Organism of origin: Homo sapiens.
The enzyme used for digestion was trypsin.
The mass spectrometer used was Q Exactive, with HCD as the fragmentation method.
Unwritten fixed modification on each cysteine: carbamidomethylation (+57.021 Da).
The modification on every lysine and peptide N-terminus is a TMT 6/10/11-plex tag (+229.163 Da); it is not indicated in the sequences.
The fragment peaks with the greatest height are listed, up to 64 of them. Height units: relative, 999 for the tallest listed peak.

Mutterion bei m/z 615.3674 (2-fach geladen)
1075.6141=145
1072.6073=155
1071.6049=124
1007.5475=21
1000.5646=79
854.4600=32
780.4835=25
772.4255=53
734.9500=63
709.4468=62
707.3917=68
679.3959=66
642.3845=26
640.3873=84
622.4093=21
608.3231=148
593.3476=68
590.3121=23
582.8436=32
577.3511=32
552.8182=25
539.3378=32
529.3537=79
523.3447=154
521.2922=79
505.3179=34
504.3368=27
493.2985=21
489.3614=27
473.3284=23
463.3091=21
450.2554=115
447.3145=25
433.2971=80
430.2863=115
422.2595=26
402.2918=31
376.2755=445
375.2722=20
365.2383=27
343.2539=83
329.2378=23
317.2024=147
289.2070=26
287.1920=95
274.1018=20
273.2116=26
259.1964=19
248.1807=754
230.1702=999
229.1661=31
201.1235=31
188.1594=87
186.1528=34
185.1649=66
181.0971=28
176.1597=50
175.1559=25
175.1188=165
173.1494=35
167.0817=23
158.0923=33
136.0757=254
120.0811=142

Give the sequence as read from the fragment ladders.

Neutral precursor mass: 1228.720 Da, from m/z 615.3674 at charge 2+.

Start at 19.018 (water plus a proton) and follow the y series from the C-terminus:
y1 376.2755: +357.2577 = K(+229.16)
y2 523.3447: +147.0692 = F
y3 622.4093: +99.0646 = V
y4 709.4468: +87.0375 = S
y5 780.4835: +71.0367 = A
Between the last y ion and the whole peptide (MH+): 449.24 = a gap that may be G + Y, after taking off the terminal +229.16 (this step gives no order)

From a start of one proton (1.007), the b ions read from the N-terminal end:
b1 287.1920: +286.1847 = G with the terminal +229.16
b2 450.2554: +163.0634 = Y
b3 521.2922: +71.0368 = A
b4 608.3231: +87.0309 = S
b5 707.3917: +99.0686 = V
b6 854.4600: +147.0683 = F
Gap between the last b ion and the whole peptide (MH+, less water): 357.26 = K(+229.16)

The sequence assigned to this spectrum is GYASVFK, and its computed mass is 1228.722 Da.

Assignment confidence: high
Marked peaks:
y1 +K	376.2755
y2 +F	523.3447
y3 +V	622.4093
y4 +S	709.4468
y5 +A	780.4835
b1 +G	287.1920
b2 +Y	450.2554
b3 +A	521.2922
b4 +S	608.3231
b5 +V	707.3917
b6 +F	854.4600
b4-H2O	590.3121
a1	259.1964
a2	422.2595
a3	493.2985
a5	679.3959
Imm-F	120.0811
Imm-Y	136.0757
tag ion	230.1702